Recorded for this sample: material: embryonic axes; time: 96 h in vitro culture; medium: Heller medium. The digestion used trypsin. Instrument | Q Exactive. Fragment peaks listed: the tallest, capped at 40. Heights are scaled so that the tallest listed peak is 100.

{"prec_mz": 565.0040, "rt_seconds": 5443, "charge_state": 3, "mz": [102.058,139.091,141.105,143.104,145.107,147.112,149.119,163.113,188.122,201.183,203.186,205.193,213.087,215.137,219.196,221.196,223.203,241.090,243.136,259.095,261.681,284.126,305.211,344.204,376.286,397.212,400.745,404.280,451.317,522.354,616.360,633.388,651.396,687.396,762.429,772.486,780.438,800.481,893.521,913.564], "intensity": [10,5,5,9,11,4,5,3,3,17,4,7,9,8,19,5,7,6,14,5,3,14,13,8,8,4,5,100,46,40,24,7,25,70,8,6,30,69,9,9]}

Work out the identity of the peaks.
404.28 b1
687.40 b4
800.48 b5
451.32 y1
522.35 y2
780.44 y4
651.40 y3
616.36 b3
284.13 internal PDA
305.21 cleaved tag
893.52 y5
213.09 internal PD
913.56 b6
376.29 a1
762.43 y4-H2O
633.39 y3-H2O
772.49 a5
261.68 y2²⁺

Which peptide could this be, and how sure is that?
(itraq8)-VPDALLEEAK(itraq8), 0.99